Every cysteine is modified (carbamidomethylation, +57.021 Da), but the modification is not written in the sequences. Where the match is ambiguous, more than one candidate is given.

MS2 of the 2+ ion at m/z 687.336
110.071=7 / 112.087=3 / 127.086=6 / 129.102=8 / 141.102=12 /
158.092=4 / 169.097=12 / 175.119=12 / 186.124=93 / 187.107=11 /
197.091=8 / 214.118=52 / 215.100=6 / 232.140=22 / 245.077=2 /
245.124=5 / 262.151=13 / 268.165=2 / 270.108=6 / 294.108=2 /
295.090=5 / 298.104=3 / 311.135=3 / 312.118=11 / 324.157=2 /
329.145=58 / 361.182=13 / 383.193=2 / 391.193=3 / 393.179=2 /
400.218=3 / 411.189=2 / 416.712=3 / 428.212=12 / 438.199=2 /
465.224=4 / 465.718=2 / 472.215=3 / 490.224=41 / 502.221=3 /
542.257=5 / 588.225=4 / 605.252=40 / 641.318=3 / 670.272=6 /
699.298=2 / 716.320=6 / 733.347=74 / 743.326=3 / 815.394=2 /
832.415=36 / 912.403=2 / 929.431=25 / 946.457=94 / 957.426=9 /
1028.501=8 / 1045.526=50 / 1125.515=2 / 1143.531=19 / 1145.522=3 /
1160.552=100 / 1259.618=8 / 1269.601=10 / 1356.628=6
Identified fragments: 175.12 y1 +R, 232.14 y2 +G, 361.18 y3 +E, 490.22 y4 +E, 605.25 y5 +D, 733.35 y6 +K, 832.42 y7 +V, 416.71 y7++, 946.46 y8 +N, 1045.53 y9 +V, 1160.55 y10 +D, 1259.62 y11 +V, 214.12 b2 +NV, 329.15 b3 +D, 428.21 b4 +V, 542.26 b5 +N, 641.32 b6 +V, 158.09 y1-NH3, 472.22 y4-H2O, 588.23 y5-NH3, 716.32 y6-NH3, 815.39 y7-NH3, 929.43 y8-NH3, 465.22 y8-NH3++, 1028.50 y9-NH3, 1143.53 y10-NH3, 197.09 b2-NH3, 311.14 b3-H2O, 312.12 b3-NH3, 411.19 b4-NH3, 186.12 a2, 400.22 a4, 245.08 int. DE, 112.09 imm R-NH3
Candidate sequences: {"NVDVNVKDEEGR": "99%"}
Mods: none; Formula: C55H92N18O23; Neutral mass: 1372.657 Da

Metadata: Recorded for this sample: material: cells. The protease here was trypsin. Instrument for these spectra: Orbitrap Fusion Lumos.